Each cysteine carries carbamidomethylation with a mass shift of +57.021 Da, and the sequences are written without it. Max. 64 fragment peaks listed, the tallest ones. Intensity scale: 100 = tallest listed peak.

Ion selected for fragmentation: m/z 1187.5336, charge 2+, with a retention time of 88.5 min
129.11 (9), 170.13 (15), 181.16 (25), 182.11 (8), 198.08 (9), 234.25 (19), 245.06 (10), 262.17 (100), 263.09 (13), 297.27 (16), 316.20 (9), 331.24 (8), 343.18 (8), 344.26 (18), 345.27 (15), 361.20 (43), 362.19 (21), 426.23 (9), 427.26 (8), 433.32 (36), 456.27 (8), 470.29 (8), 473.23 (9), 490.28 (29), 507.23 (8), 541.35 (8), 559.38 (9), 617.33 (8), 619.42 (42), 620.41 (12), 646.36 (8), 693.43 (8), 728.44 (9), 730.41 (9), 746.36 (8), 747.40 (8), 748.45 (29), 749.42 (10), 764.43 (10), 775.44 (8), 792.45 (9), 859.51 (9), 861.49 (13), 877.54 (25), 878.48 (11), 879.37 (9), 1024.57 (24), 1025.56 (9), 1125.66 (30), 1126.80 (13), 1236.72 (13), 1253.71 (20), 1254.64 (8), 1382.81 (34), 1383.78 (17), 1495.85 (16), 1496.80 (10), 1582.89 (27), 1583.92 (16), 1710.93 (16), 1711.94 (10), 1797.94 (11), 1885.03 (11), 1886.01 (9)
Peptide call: NM(+15.99)VESSGASIEQTFEEWAQSK, firm
Modifications: oxidation on M2
Monoisotopic mass: 2373.0431 Da
Precursor error: +4.0 ppm
Bonds covered: 16 of 20
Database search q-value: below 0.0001
From protein: Uncharacterized protein (TGME49_275650, S8GTL7)
Protein positions: 568-588
Species: Toxoplasma gondii
Residues whose order the peaks leave open: N1-M2, G7-A8, A18-Q19, S20-K21
Fragment ions: 234.25 (y(2)); 433.32 (y(4)); 619.42 (y(5)); 748.45 (y(6)); 877.54 (y(7)); 1024.57 (y(8)); 1125.66 (y(9)); 1253.71 (y(10)); 1382.81 (y(11)); 1495.85 (y(12)); 1582.89 (y(13)); 1710.93 (y(15)); 1797.94 (y(16)); 1885.03 (y(17)); 262.17 (b(2)); 361.20 (b(3)); 490.28 (b(4)); 792.45 (b(8)); 129.11 (y(1)-H2O); 730.41 (y(6)-H2O); 859.51 (y(7)-H2O); 1236.72 (y(10)-NH3); 245.06 (b(2)-NH3); 343.18 (b(3)-H2O); 473.23 (b(4)-NH3); 559.38 (b(5)-H2O); 646.36 (b(6)-H2O); 775.44 (b(8)-NH3); 861.49 (b(9)-H2O); 693.43 (a(7)); 764.43 (a(8)); 344.26 (b(3)-NH3 or y(3)-H2O); 620.41 (y(5) 13C); 749.42 (y(6) 13C); 878.48 (y(7) 13C); 1025.56 (y(8) 13C); 1126.80 (y(9) 13C); 1254.64 (y(10) 13C); 1383.78 (y(11) 13C); 1496.80 (y(12) 13C); 1583.92 (y(13) 13C); 1711.94 (y(15) 13C); 1886.01 (y(17) 13C)

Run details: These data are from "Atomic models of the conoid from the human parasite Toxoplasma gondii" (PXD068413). Sampled organism(s): Toxoplasma gondii. Protease for the digest: trypsin. Spectrometer: Orbitrap Eclipse. Fragments were measured at unit resolution, so match them within 0.5 m/z.